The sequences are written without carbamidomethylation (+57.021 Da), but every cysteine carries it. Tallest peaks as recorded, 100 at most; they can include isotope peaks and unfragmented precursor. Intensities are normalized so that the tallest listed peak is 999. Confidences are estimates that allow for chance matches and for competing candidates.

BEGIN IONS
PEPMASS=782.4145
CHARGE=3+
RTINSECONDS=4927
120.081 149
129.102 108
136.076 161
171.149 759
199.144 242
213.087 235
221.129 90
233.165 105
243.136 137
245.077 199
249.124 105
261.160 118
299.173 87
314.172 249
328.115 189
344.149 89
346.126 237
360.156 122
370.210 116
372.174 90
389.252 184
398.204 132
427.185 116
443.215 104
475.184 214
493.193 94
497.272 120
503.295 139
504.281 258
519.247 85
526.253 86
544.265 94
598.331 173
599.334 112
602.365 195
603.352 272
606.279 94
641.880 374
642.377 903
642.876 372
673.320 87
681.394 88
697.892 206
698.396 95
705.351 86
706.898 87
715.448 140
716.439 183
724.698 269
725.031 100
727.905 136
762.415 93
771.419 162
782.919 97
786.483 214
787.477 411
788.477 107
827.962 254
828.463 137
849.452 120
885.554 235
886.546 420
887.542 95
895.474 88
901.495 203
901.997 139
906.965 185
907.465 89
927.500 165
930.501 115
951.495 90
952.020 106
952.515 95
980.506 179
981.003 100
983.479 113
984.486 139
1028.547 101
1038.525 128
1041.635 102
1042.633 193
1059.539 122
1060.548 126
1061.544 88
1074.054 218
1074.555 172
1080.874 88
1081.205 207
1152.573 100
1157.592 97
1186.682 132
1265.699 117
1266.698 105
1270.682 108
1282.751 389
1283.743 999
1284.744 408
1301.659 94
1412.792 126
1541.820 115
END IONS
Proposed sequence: VVDETFLEEPGSGVVAIVN(deam)NKK, probability 0.90
PTMs: deamidation on N19; Formula: C104H169N25O36; Intensity explained: 61%; Cleavages seen: 16 of 21; Order taken from the database: G11-S12, G13-V14, N20-K22
Fragment annotation: {"1283.74": "y13", "642.38": "y13(2+)", "171.15": "a2", "886.55": "y8", "787.48": "y7", "1284.74": "y13 M+1", "642.88": "y13(2+) M+1", "603.35": "y5", "504.28": "y4", "827.96": "y16(2+)", "314.17": "b3", "199.14": "b2", "346.13": "int. DET", "1074.05": "y20(2+)", "697.89": "y14-H2O(2+)", "901.50": "y17(2+)", "245.08": "int. DE", "1042.63": "y10", "328.12": "int. DET-H2O", "389.25": "y3", "716.44": "y6", "1074.56": "y20(2+) M+1", "771.42": "y15(2+)", "120.08": "imm(F)", "902.00": "y17(2+) M+1", "828.46": "y16(2+) M+1", "243.14": "int. LE", "398.20": "int. PGSGV", "1186.68": "y12", "1412.79": "y14", "497.27": "int. PGSGVV", "261.16": "int. FL", "1541.82": "y15", "129.10": "y1-H2O", "788.48": "y7 M+1", "952.02": "y18(2+)", "233.17": "int. FL-CO", "249.12": "int. TF", "443.22": "b4", "698.40": "y14-H2O(2+) M+1", "887.54": "y8 M+1", "952.52": "y18(2+) M+1", "544.27": "b5", "493.19": "int. DETF", "762.42": "y15-H2O(2+)", "221.13": "int. TF-CO", "344.15": "int. VDE", "673.32": "b6-H2O", "706.90": "y14(2+)", "526.25": "b5-H2O", "519.25": "int. FLEE"}

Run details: Species: Lathyrus oleraceus. The proteins underwent trypsin digestion. Instrument = Orbitrap Eclipse.